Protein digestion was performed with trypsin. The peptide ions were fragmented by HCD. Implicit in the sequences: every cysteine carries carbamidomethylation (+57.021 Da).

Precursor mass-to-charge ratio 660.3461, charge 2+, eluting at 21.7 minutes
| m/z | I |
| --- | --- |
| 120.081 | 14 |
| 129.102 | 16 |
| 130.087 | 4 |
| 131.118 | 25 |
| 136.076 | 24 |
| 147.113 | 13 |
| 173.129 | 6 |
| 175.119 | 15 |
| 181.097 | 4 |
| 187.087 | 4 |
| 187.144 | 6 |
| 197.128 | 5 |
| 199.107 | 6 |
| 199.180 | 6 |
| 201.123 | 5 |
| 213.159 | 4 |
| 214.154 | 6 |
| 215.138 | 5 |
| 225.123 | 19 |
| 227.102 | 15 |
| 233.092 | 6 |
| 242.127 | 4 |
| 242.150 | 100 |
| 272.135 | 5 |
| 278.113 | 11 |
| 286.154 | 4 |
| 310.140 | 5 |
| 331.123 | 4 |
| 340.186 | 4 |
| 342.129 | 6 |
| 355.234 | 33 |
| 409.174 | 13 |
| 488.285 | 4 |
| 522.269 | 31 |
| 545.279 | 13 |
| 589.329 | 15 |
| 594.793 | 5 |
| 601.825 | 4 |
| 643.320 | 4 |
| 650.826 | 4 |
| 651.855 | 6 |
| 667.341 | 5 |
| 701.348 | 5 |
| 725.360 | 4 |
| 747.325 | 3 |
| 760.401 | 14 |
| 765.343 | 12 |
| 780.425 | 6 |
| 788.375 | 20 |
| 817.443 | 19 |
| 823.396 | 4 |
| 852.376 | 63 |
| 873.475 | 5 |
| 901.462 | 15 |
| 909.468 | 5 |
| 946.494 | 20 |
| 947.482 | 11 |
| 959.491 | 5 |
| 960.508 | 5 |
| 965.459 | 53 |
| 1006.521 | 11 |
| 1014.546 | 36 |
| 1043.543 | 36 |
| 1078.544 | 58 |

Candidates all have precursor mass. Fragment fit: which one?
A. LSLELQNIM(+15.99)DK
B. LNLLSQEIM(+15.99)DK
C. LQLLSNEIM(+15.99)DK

Answer: C (LQLLSNEIM(+15.99)DK). Tally of matched b and y ions: 4 for A, 3 for B and 8 for C.

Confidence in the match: 0.99
Interpreted peaks: 147.11 is y1, 409.17 is y3, 765.34 is y6, 852.38 is y7, 965.46 is y8, 1078.54 is y9, 242.15 is b2, 355.23 is b3, 129.10 is y1-H2O, 130.09 is y1-NH3, 701.35 is y6-CH4SO, 788.38 is y7-CH4SO, 901.46 is y8-CH4SO, 1014.55 is y9-CH4SO, 225.12 is b2-NH3, 780.43 is b7-H2O, 214.15 is a2, 173.13 is int LS-CO, 201.12 is int LS, 331.12 is int SNE